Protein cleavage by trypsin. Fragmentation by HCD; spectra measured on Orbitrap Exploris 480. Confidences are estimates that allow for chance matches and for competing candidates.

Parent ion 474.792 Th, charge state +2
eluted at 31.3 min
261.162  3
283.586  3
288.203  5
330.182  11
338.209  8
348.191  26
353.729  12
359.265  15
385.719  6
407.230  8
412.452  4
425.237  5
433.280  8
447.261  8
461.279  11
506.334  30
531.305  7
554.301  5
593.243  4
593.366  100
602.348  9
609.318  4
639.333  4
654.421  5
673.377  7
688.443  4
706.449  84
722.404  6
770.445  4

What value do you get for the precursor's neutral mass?
It comes to 947.569 Da, via (m/z − 1.00728) × 2.

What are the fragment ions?
593.366: y5
706.449: y6
506.334: y4
348.191: internal-LSF
359.265: y3
353.729: y6(2+)
330.182: internal-LSF-H2O
461.279: internal-ILSF
338.209: b3-H2O
447.261: internal-SFIV
425.237: b4-H2O
688.443: y6-H2O
261.162: internal-FI

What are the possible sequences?
  EILSFIVK - very strong

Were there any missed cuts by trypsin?
None.